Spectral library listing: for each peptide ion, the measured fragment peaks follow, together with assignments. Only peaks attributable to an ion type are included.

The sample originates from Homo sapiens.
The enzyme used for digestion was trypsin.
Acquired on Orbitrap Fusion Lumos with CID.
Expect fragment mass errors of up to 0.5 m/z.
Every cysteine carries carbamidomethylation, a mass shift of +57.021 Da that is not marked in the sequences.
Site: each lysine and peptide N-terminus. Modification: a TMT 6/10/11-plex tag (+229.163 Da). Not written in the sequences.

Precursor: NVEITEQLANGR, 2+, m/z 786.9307
344.23 25 b1
394.30 11 y7²⁺
415.38 9 a2
417.33 6 y4
443.40 22 b2
444.32 8 b2+i
530.39 7 y5
572.41 45 b3
641.41 6 y6-NH3
658.50 24 y6
685.45 27 b4
769.65 19 b5-NH3
778.87 100 parent-NH3²⁺
888.55 22 y8
915.62 15 b6
1001.58 16 y9
1043.66 12 b7
1130.66 16 y10
1156.72 8 b8
Match probability: 99%

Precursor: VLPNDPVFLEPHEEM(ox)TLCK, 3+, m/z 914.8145
376.32 6 y1
433.46 15 b6²⁺
442.36 16 b2
536.35 11 y2
649.44 7 y3
695.65 100 y9²⁺
750.59 16 y4
751.39 8 y4+i
768.48 71 b5
769.53 31 b5+i
816.47 7 y11²⁺
897.56 9 y5
898.51 5 y5+i
964.68 19 b7
965.63 14 b7+i
988.46 74 y14²⁺
1026.57 13 y6
1027.58 7 y6+i
1111.65 11 b8
1112.64 8 b8+i
1151.48 21 y17²⁺
1155.55 12 y7
1156.61 9 y7+i
1224.79 7 b9
1292.66 6 y8
1353.83 44 b10
1354.89 44 b10+i
1389.76 30 y9
1390.76 28 y9+i
Match probability: 99%

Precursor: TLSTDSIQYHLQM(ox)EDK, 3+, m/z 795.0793
376.33 49 y1
573.44 21 y7²⁺
620.49 26 y3
688.48 100 b10²⁺
745.03 68 b11²⁺
747.49 54 b5
809.06 28 b12²⁺
818.97 43 y11²⁺
834.55 22 b6
877.56 18 y5-H2O
895.63 50 y5
896.67 19 y5+i
947.67 30 b7
1004.57 52 b15²⁺
1008.68 44 y6
1075.64 46 b8
1238.76 70 b9
Match probability: 99%

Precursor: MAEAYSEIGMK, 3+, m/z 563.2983
339.31 5 y4²⁺
376.32 46 y1
377.33 3 y1+i
398.28 10 b5²⁺
447.38 2 y6²⁺
489.38 3 y2-H2O
490.37 4 y2-NH3
497.40 45 b7-H2O²⁺
506.35 11 b7²⁺
507.41 36 y2
554.16 11 b8-H2O²⁺
557.43 10 parent-H2O³⁺
591.42 100 b9²⁺
632.41 4 b4
656.85 30 b10²⁺
677.53 7 y4
795.51 11 b5
864.51 4 b6-H2O
1011.52 34 b7
1012.60 5 b7+i
1181.67 3 b9
Match probability: 99%

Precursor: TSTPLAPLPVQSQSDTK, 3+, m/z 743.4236
376.28 65 y1
400.79 8 b6²⁺
449.35 39 b7²⁺
477.41 13 y2
505.85 18 b8²⁺
511.82 8 y7²⁺
519.33 10 b3
554.47 7 b9²⁺
592.40 21 y3
601.02 35 y9-H2O²⁺
604.07 14 b10²⁺
609.98 100 y9²⁺
661.45 5 y4-H2O
679.47 37 y4
702.47 4 b12-H2O²⁺
706.09 18 y11-H2O²⁺
711.57 24 b12²⁺ or b5-H2O
715.01 59 y11²⁺
729.50 18 b5
750.58 5 y12²⁺
800.53 80 b6
801.53 8 b6+i
807.51 11 y5
819.08 30 b14²⁺
855.46 4 y14²⁺
894.58 25 y6
927.07 24 b16²⁺
1010.66 99 b8
1011.66 12 b8+i
1022.57 8 y7
1200.68 5 y9-H2O
1206.75 9 b10
1218.73 26 y9
1334.79 5 b11
Match probability: 99%

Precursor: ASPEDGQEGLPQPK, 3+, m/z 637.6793
349.83 65 y4²⁺
376.37 2 y1
406.39 2 y5²⁺
434.77 2 y6²⁺
473.42 46 y2
474.36 2 y2+i
513.35 4 b8-H2O²⁺
522.40 8 b8²⁺
541.96 5 b9-H2O²⁺
550.90 64 b9²⁺
584.43 2 y3-NH3
598.46 5 b10-H2O²⁺
601.58 2 y3
607.49 89 b10²⁺
698.52 100 y4
699.52 7 y4+i
720.05 4 b12²⁺
729.48 1 b5
868.68 2 y6
914.48 2 b7
1043.60 2 b8
1100.60 17 b9
1101.61 2 b9+i
1213.66 46 b10
1214.61 9 b10+i
Match probability: 99%